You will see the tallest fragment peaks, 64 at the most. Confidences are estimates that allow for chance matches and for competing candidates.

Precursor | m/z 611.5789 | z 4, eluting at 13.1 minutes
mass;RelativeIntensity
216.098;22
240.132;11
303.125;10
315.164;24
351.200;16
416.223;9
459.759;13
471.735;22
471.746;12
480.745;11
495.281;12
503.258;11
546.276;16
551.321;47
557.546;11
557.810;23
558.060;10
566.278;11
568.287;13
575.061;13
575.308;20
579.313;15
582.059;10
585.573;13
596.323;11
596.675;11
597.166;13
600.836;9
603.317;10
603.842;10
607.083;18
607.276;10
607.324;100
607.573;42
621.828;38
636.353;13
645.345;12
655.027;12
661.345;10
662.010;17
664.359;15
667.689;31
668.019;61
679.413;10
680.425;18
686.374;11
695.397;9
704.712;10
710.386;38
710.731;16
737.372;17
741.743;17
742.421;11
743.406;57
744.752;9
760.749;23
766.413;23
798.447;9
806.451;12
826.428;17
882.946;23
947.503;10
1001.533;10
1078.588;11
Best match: SQVKSQSSQLKSYGQQKSLKGF (confidence 0.90)
Elemental formula: C106H175N31O35
Calculated monoisotopic mass: 2442.2867 Da
Matched intensity: 56%
From protein: Svs2 protein (Semg1, Q3B802)
Residues: 255-276
Organism: Mus musculus
Observed mass: 2442.286 Da
Peak annotations:
m/z 216.098: b2
m/z 315.164: b3
m/z 351.200: y3
m/z 459.759: y8-NH3^2
m/z 471.735: b9-H2O^2
m/z 480.745: b9^2
m/z 495.281: y13^3
m/z 546.276: b15^3
m/z 551.321: y5
m/z 557.810: y20^4
m/z 558.060: y20^4 M+1
m/z 607.083: p-H2O^4
m/z 607.324: p-NH3^4
m/z 607.573: p-NH3^4 M+1
m/z 621.828: y11^2
m/z 667.689: y18^3
m/z 668.019: y18^3 M+1
m/z 679.413: y6
m/z 710.386: y19^3
m/z 742.421: y13^2
m/z 743.406: y20^3
m/z 806.451: y14^2
m/z 882.946: b16^2

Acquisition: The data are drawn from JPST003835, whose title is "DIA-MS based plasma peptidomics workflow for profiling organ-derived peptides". The sample was sourced from Mus musculus. Conditions of this sample: material: muscle; extract: endogenous peptide extract. There was no protease digestion in this experiment. The mass spectrometer was timsTOF HT.